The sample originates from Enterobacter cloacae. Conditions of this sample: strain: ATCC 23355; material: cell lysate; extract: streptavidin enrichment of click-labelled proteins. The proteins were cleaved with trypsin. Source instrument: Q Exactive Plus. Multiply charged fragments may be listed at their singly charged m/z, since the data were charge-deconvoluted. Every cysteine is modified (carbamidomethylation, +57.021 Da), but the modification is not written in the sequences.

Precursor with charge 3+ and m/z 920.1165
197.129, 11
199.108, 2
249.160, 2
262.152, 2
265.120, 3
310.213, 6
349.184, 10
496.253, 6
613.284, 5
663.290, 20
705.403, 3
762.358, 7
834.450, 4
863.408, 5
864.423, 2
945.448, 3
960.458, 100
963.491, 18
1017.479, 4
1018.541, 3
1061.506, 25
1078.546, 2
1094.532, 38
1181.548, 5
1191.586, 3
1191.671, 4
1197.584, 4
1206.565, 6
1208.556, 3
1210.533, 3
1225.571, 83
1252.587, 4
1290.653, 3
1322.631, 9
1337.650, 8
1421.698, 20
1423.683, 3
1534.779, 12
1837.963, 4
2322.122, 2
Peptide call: LVQNHLEEMMPVIYTPTVGAACER
Confidence in the match: confident
Chemical formula: C119H192N32O37S3 | Calculated mass: 2757.3288 Da | Precursor error: -0.4 ppm | Share of listed intensity explained: 86% | Bonds covered: 13 of 23 | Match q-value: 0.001 | Measured neutral mass: 2757.328 Da
Marked peaks: 663.290: y6+, 762.358: y7+, 863.408: y8+, 960.458: y9+, 1061.506: y10+, 1337.650: y12+, 705.403: b6+, 834.450: b7+, 963.491: b8+, 1094.532: b9+, 1225.571: b10+, 613.284: b10++, 1322.631: b11+, 1421.698: b12+, 1534.779: b13+, 1206.565: y11-H2O+, 1208.556: b10-NH3+, 1197.584: a10+, 197.129: int(PV), 199.108: int(TP), 265.120: int(YT), 310.213: int(PVI)